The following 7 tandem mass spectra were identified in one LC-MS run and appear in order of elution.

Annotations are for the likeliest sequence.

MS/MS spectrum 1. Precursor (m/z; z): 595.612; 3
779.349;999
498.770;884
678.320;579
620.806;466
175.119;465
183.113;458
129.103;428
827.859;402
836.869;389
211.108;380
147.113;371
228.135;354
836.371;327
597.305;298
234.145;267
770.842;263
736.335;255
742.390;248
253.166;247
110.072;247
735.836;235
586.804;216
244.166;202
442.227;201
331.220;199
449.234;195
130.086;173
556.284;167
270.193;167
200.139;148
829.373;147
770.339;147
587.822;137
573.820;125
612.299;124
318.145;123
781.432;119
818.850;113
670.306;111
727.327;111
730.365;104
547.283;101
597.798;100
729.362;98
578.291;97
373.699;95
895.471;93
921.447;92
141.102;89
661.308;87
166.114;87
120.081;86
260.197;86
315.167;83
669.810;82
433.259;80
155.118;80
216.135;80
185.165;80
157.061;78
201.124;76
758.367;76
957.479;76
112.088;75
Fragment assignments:
779.35 y13^2+
498.77 y8^2+
678.32 y11^2+
620.81 y10^2+
175.12 y1
827.86 y14-17^2+
836.87 y14^2+ isotope
211.11 b2-17
228.14 b2
836.37 y14^2+
770.84 y13-17^2+
736.34 y12^2+ isotope
110.07 immonium H
735.84 y12^2+
442.23 y7^2+
331.22 y2
556.28 y9^2+
200.14 a2
770.34 y13-18^2+
670.31 y11-17^2+ isotope
547.28 y9-18^2+
729.36 y6-17
373.70 y6^2+
166.11 y2^2+
315.17 b3
669.81 y11-17^2+
112.09 immonium R-17
Proposed sequence: LNSN[Deamidated]DEDIHTANERR
Estimated confidence: secure, 99%
Formula: C70H113N25O30
Backbone bonds with an ion: 11 of 14
From protein: Argininosuccinate lyase (ASL, P04424)
Stretches of unproven order: T10-E13

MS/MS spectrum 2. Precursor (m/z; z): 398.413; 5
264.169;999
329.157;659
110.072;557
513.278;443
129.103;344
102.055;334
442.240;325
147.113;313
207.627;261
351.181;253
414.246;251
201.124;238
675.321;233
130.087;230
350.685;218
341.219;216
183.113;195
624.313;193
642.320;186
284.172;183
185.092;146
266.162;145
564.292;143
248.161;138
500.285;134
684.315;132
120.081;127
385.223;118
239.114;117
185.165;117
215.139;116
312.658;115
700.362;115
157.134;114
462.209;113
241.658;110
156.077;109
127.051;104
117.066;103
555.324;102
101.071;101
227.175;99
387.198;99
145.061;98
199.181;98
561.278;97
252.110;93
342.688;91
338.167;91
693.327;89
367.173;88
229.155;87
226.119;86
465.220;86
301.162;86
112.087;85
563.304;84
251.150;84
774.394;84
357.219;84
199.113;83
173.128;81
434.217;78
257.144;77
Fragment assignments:
329.16 b3
110.07 immonium H
513.28 y5
129.10 y1-18
102.06 immonium E
442.24 b4
147.11 y1
414.25 a4
130.09 y1-17
624.31 y6-18
642.32 y6
284.17 y2
266.16 y2-18
385.22 y3
312.66 y6-18^2+
156.08 b3-18^2+
555.32 b5
145.06 a2
342.69 b6^2+
367.17 GATH internal
465.22 NHVN internal
301.16 a3
112.09 immonium R-17
257.14 y5^2+
Proposed sequence: GDRILEVNHVNVEGATHK
Estimated confidence: secure, 99%
Formula: C84H138N28O28
Backbone bonds with an ion: 9 of 17
From protein: Sorting nexin-27 (SNX27, Q96L92)
Stretches of unproven order: G1-R3, V7-V12, G14-A15

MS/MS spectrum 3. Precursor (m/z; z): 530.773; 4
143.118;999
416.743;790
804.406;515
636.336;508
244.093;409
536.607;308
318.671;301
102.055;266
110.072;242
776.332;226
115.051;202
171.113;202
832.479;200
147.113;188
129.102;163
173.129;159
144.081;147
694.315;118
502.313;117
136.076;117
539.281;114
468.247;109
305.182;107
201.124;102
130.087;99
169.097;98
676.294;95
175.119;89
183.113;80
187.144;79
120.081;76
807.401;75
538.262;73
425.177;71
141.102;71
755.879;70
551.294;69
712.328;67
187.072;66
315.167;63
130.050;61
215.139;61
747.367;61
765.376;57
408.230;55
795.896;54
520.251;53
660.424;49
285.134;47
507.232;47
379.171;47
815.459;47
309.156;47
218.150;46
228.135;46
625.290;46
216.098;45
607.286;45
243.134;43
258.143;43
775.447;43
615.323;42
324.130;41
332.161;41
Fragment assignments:
143.12 a2
416.74 y6^2+
804.41 y14^2+
244.09 GGE internal
536.61 y14^3+
102.06 immonium E
110.07 immonium H
115.05 GG internal
171.11 b2
832.48 y6
136.08 immonium Y
175.12 y1
755.88 y13^2+
551.29 y9^2+
187.07 GE internal
747.37 y13-17^2+
408.23 y6-17^2+
795.90 y14-17^2+
507.23 PGSHQ internal
379.17 PGSH internal
815.46 y6-17
228.14 b3
615.32 y10^2+
Proposed sequence: GLGGEVPGSHQGPDPYRQLR
Estimated confidence: probable, 90%
Formula: C91H142N30O29
Backbone bonds with an ion: 8 of 19
From protein: Transmembrane protein 205 (TMEM205, Q6UW68)
Stretches of unproven order: G1-L2, G4-V6, G8-H10, G12-D14, P15-L19

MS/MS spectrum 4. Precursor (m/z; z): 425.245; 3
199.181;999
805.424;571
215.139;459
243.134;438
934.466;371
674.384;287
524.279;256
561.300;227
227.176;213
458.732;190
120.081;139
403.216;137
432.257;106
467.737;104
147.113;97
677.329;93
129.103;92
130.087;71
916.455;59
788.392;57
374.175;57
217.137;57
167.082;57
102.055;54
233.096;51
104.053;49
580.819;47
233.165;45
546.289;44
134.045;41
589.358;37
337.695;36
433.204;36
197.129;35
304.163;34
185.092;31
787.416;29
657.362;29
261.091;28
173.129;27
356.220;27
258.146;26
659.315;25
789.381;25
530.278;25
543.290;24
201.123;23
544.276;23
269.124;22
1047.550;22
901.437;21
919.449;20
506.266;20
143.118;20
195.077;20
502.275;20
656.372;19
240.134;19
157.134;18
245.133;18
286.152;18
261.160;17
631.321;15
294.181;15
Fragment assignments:
199.18 a2
805.42 y6
215.14 IE-28 internal
243.13 IE internal
934.47 y7
674.38 y5
524.28 y8^2+
561.30 y4
227.18 b2
458.73 y7-18^2+
403.22 y6^2+
432.26 y3
467.74 y7^2+
147.11 y1
129.10 y1-18
130.09 y1-17
916.46 y7-18
788.39 y6-17
374.18 IEM internal
217.14 ML-28 internal
102.06 immonium E
233.10 EM-28 internal
104.05 immonium M
580.82 y9^2+
337.70 y5^2+
787.42 y6-18
657.36 y5-17
261.09 EM internal
356.22 IIE internal
258.15 y2-18
530.28 MLER internal
543.29 y4-18
544.28 y4-17
1047.55 y8
656.37 y5-18
245.13 ML internal
286.15 ER internal
Proposed sequence: LIIEMLEREK
Estimated confidence: secure, 99%
Formula: C56H100N14O17S
Backbone bonds with an ion: 8 of 9
From protein: Microtubule-actin cross-linking factor 1, isoforms 1/2/3/4/5 (MACF1, Q9UPN3)
Stretches of unproven order: R8-E9

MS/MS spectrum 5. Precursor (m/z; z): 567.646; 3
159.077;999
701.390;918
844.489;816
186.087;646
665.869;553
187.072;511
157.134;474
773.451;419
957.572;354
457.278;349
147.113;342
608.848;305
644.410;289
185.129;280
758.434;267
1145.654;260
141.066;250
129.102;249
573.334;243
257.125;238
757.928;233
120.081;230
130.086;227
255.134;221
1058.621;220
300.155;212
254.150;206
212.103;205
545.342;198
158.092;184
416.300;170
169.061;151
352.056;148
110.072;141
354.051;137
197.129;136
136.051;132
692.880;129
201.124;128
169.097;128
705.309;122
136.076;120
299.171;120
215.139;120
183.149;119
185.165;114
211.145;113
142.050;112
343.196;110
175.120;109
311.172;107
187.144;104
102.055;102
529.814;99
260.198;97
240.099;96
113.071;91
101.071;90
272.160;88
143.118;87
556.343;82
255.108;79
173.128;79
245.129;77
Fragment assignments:
159.08 a2
701.39 y13^2+
844.49 y7
186.09 AN internal
665.87 y12^2+
187.07 b2
157.13 AI-28 internal
773.45 y6
957.57 y8
147.11 y1
608.85 y11^2+
644.41 y5
185.13 AI internal
758.43 y14^2+ isotope
1145.65 y10
129.10 y1-18
573.33 y10^2+
257.13 ANA internal
757.93 y14^2+
130.09 y1-17
1058.62 y9
300.16 b3
545.34 y4
158.09 AN-28 internal
416.30 y3
169.06 b2-18
197.13 TL-18 internal
692.88 y13-17^2+
299.17 IAN internal
215.14 TL internal
187.14 TL-28 internal
102.06 immonium E
529.81 y9^2+
260.20 y2
272.16 a3
Proposed sequence: N[Deamidated]AIANASTLAEVERLK
Estimated confidence: secure, 98%
Formula: C72H125N21O26
Backbone bonds with an ion: 14 of 15
From protein: U2 small nuclear ribonucleoprotein A' (SNRPA1, P09661)
Stretches of unproven order: N1-A2

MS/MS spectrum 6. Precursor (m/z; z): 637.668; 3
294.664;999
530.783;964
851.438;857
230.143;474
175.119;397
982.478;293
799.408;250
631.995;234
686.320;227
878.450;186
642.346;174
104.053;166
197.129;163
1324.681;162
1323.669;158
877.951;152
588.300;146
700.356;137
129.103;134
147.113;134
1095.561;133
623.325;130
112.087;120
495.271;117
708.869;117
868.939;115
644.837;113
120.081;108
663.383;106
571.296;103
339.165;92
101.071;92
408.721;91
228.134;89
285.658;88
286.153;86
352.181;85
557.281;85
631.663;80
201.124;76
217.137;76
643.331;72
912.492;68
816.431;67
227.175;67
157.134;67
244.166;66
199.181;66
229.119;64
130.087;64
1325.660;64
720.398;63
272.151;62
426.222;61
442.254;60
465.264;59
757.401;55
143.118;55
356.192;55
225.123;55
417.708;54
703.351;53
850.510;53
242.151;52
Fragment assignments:
294.66 y4^2+
530.78 y8^2+
851.44 b7
230.14 y3^2+
175.12 y1
982.48 b8
799.41 y6-17
632.00 p-17^3+
686.32 y5-17
104.05 immonium M
197.13 a2
1324.68 b11 isotope
1323.67 b11
588.30 y9^2+
700.36 y11-17^2+
1095.56 b9
623.33 b5
112.09 immonium R-17
495.27 b4
708.87 y11^2+
868.94 b14^2+
644.84 y10^2+
571.30 y4-17
339.17 b3
101.07 immonium Q
408.72 y6^2+
228.13 LN internal
285.66 y4-18^2+
286.15 y4-17^2+
352.18 y5^2+
631.66 p-18^3+
201.12 LD-28 internal
912.49 y7-17
816.43 y6
227.18 IL internal
199.18 IL-28 internal
229.12 LD internal
426.22 b7^2+
442.25 y3-17
465.26 y7^2+
225.12 b2
417.71 b7-17^2+
703.35 y5
242.15 QL internal
Proposed sequence: [Gln->pyro-Glu]-QLNRQLDMILDEQRR
Estimated confidence: secure, 99%
Formula: C79H135N27O26S
Backbone bonds with an ion: 12 of 14
From protein: Protein ERGIC-53 (LMAN1, P49257)
Stretches of unproven order: Q1-L2, Q13-R14

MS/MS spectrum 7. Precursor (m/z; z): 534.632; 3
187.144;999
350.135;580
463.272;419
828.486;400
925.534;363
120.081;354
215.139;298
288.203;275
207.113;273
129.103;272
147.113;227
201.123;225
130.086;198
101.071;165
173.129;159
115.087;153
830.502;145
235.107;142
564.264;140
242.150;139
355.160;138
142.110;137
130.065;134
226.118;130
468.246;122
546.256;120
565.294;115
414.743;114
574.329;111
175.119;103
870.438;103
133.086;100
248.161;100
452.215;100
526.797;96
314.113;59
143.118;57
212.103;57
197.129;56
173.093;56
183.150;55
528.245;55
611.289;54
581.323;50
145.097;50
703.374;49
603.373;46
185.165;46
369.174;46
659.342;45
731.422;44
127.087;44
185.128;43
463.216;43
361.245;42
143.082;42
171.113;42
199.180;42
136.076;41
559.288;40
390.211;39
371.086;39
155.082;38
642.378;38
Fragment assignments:
187.14 a2
350.14 SFD internal
463.27 y8^2+
828.49 y7
925.53 y8
120.08 immonium F
215.14 b2
207.11 SF-28 internal
129.10 y1-18
147.11 y1
201.12 IS internal
130.09 y1-17
101.07 immonium Q
173.13 IS-28 internal
235.11 SF internal
564.26 b5
355.16 PQE internal
226.12 PQ internal
468.25 PQEI internal
546.26 b5-18
565.29 PPQEI internal
414.74 y7^2+
248.16 y2
452.22 PPQE internal
197.13 b2-18
603.37 y5
659.34 b6-18
731.42 y6
463.22 ISFD internal
361.25 y3
Proposed sequence: TISFDIPPQEILTK
Estimated confidence: secure, 99%
Formula: C74H120N16O23
Backbone bonds with an ion: 9 of 13
From protein: Stomatin (STOM, P27105)
Stretches of unproven order: T1-I2, S3-D5, E10-I11

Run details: The sample was prepared from Homo sapiens. Experimental condition: method: Q Exactive, LC-MS/MS. The protein sample was treated with trypsin for digestion. Ion dissociation was performed by HCD.